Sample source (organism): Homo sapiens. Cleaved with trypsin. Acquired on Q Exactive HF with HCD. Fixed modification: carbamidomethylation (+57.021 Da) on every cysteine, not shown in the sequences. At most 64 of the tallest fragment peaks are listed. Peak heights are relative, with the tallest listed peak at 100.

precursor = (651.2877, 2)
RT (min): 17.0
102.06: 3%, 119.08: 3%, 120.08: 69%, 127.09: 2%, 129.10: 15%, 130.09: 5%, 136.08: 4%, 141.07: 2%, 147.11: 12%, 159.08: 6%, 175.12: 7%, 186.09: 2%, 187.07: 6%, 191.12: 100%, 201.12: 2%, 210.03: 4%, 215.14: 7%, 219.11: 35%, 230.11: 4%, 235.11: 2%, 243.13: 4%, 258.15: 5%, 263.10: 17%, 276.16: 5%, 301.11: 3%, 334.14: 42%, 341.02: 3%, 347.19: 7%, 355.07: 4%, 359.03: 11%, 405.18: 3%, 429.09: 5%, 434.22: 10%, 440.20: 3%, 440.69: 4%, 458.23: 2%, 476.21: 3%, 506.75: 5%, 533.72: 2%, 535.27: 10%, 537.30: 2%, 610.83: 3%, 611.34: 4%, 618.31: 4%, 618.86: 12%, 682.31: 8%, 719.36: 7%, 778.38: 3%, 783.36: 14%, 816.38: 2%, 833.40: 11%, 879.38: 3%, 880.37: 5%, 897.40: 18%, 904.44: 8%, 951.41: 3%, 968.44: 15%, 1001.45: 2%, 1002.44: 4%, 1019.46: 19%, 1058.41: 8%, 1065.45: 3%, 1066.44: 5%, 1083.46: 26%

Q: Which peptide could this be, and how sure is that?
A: AFDANTM(+15.99)TSAEK
Certainty: 0.99

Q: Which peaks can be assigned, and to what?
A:
102.06  Imm-E
120.08  Imm-F
129.10  y_1-H2O
130.09  y_1-NH3
141.07  internal-SA-H2O
147.11  y_1
159.08  internal-SA
186.09  internal-AN
187.07  internal-DA
191.12  a_2
219.11  b_2
235.11  internal-FD-CO
258.15  y_2-H2O
263.10  internal-FD
276.16  y_2
301.11  internal-DAN
334.14  b_3
347.19  y_3
405.18  b_4
434.22  y_4
440.20  y_8-H2O++
440.69  y_8-NH3++
476.21  y_9-NH3++
533.72  y_10-NH3++
535.27  y_5
618.31  y_6-CH4SO
682.31  y_6
719.36  y_7-CH4SO
783.36  y_7
833.40  y_8-CH4SO
879.38  y_8-H2O
880.37  y_8-NH3
897.40  y_8
904.44  y_9-CH4SO
951.41  y_9-NH3
968.44  y_9
1019.46  y_10-CH4SO
1065.45  y_10-H2O
1066.44  y_10-NH3
1083.46  y_10

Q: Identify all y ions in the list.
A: y1, y2, y3, y4, y5, y6, y7, y8, y9 and y10.